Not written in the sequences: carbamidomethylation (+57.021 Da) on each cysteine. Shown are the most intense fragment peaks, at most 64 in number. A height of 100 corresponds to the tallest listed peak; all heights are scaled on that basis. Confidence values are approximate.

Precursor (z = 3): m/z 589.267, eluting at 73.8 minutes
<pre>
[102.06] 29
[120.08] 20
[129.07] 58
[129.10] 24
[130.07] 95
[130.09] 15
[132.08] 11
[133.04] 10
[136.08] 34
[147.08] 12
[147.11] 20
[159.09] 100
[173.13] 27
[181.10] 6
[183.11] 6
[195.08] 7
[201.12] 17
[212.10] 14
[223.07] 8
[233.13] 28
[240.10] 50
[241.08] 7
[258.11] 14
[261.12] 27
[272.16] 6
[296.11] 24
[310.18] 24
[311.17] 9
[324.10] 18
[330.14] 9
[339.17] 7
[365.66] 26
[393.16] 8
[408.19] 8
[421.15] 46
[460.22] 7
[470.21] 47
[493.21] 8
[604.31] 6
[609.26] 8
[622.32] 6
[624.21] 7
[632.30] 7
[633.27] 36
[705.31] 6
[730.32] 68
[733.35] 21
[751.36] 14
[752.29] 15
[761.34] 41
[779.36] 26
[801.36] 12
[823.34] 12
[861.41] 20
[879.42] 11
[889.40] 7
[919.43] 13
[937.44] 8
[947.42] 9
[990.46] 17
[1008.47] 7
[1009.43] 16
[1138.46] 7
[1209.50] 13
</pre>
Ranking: {"EQVSLAEWAPYCYK + a sodium ion in place of a proton (+21.982 Da) (site open)": "90%"}
Observed mass: 1764.779 Da
Fragment matches: y(1) = 147.11, y(2) = 310.18, y(3) = 470.21, y(4) = 633.27, y(5) = 730.32, y(5)²⁺ = 365.66, y(6) = 801.36, y(8) = 1138.46, y(9) = 1209.50, y(11)²⁺ = 705.31, b(2) = 258.11, b(7) = 779.36, y(1)-H2O = 129.10, y(1)-NH3 = 130.09, y(2)-NH3²⁺ = 147.08, b(2)-H2O = 240.10, b(3)-H2O = 339.17, b(7)-H2O = 761.34, b(8)-H2O = 947.42, a(1) = 102.06, a(7) = 751.36, SL-CO internal = 173.13, SL-H2O internal = 183.11, AE[Cation:Na]-CO internal = 195.08, SL internal = 201.12, AE[Cation:Na] internal = 223.07, PY-CO internal = 233.13, PY internal = 261.12, SLA internal = 272.16, YC-CO internal = 296.11, YC internal = 324.10, PYC internal = 421.15, immonium C(cam) = 133.04, immonium Y = 136.08, immonium W = 159.09

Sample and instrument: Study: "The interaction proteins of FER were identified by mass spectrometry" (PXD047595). The sample under study is from Arabidopsis thaliana. Experimental condition: genotype: FER-GFP transgenic; treatment: FER-GFP pull-down. The digesting enzyme was trypsin. Instrument: Q Exactive Plus; fragmentation: HCD.